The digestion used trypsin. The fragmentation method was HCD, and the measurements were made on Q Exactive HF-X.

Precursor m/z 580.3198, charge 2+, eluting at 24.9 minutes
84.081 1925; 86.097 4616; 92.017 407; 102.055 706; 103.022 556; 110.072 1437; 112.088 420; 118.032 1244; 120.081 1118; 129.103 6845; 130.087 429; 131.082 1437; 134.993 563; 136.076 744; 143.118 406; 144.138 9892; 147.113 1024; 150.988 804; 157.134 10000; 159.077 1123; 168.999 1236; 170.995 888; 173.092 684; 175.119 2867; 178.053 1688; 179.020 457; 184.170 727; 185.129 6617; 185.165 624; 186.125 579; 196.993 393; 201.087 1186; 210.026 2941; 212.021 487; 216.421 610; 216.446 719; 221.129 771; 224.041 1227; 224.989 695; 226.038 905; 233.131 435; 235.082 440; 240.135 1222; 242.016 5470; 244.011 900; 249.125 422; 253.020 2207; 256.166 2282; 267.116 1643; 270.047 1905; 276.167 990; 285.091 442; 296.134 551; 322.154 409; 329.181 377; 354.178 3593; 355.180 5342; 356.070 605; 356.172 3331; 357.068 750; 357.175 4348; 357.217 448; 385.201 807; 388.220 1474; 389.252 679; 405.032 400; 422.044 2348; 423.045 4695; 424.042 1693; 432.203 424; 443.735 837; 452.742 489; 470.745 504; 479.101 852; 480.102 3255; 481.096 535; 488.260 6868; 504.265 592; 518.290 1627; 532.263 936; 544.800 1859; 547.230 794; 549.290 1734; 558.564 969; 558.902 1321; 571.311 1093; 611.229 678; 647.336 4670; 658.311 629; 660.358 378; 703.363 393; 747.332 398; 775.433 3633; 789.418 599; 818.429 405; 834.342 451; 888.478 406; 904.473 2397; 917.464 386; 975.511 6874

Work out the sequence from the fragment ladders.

The 2+ precursor at m/z 580.3198 corresponds to a neutral mass of 1158.625 Da.

Here is the y series, read from the C-terminus and starting from water plus a proton (19.018):
y1 175.119: +156.101 = R
y2 276.167: +101.048 = T
y3 389.252: +113.085 = L/I
y4 518.290: +129.038 = E
y5 647.336: +129.046 = E
y6 775.433: +128.097 = K
y7 904.473: +129.040 = E
y8 975.511: +71.038 = A
MH+ exceeds the last y ion by 184.12, corresponding to a gap, perhaps A + L/I

Reading the b ions from the N-terminus, with a proton (1.007) as the start:
b2 185.129: +184.122 = a gap, perhaps A + L/I
b3 256.166: +71.037 = A

From these steps alone: [gap 184.122]AEKEELTR. Any L could be I.

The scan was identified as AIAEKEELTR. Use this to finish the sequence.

Gap 184.122 -> AI (184.121)
The whole peptide comes to 1158.624 Da, against 1158.625 measured.

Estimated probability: 99%
Peak labels:
| m/z | ion |
|---|---|
| 157.134 | a2 |
| 975.511 | y8 |
| 488.260 | y8++ |
| 185.129 | b2 |
| 647.336 | y5 |
| 86.097 | imm L/I |
| 775.433 | y6 |
| 175.119 | y1 |
| 904.473 | y7 |
| 256.166 | b3 |
| 84.081 | imm K-NH3 |
| 544.800 | y9++ |
| 518.290 | y4 |
| 388.220 | y6++ |
| 571.311 | prec-H2O++ |
| 276.167 | y2 |
| 443.735 | y7-H2O++ |
| 102.055 | imm E |
| 389.252 | y3 |
| 452.742 | y7++ |
| 112.088 | imm R-NH3 |
| 329.181 | internal AEK |